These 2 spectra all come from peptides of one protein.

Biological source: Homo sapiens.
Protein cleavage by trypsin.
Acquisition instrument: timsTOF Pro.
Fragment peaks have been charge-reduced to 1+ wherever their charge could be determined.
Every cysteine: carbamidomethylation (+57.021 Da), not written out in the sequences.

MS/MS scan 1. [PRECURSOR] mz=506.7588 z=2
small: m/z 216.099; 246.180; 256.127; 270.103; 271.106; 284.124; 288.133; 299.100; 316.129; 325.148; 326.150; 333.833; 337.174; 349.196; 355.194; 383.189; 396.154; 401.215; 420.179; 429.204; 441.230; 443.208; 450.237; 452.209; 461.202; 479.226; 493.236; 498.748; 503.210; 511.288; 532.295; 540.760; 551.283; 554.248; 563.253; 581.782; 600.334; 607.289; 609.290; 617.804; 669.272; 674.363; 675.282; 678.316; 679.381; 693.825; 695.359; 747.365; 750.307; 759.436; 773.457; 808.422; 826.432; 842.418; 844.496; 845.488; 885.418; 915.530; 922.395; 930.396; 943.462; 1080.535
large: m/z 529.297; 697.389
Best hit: WEPAPGEVK
Chance of being right: 99%
Identified fragments:
| m/z | ion |
|---|---|
| 246.180 | y2 |
| 529.297 | y5 |
| 600.334 | y6 |
| 697.389 | y7 |
| 349.196 | y7++ |
| 826.432 | y8 |
| 316.129 | b2 |
| 511.288 | y5-H2O |
| 679.381 | y7-H2O |
| 808.422 | y8-H2O |
| 563.253 | b5-H2O |
| 288.133 | a2 |
| 284.124 | internal PGE |
| 383.189 | internal PGEV |
| 551.283 | internal PAPGEV |

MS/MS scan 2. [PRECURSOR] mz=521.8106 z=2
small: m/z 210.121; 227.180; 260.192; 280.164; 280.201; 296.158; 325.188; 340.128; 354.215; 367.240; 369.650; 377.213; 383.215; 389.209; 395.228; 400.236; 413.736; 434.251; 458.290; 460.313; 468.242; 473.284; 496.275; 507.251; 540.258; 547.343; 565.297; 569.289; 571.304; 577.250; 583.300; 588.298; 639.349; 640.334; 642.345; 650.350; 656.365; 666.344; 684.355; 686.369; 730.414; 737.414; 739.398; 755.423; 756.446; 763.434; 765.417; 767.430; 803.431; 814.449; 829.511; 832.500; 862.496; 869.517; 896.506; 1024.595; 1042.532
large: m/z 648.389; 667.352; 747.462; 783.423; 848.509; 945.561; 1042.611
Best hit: PPTVTSTVLK
Chance of being right: 99%
Identified fragments:
| m/z | ion |
|---|---|
| 260.192 | y2 |
| 460.313 | y4 |
| 547.343 | y5 |
| 648.389 | y6 |
| 747.462 | y7 |
| 848.509 | y8 |
| 945.561 | y9 |
| 473.284 | y9++ |
| 296.158 | b3 |
| 395.228 | b4 |
| 496.275 | b5 |
| 583.300 | b6 |
| 684.355 | b7 |
| 783.423 | b8 |
| 896.506 | b9 |
| 377.213 | b4-H2O |
| 565.297 | b6-H2O |
| 666.344 | b7-H2O |
| 765.417 | b8-H2O |
| 755.423 | a8 |
| 1042.611 | prec |

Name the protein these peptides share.
Collagen alpha-1(XII) chain (COL12A1, Q99715).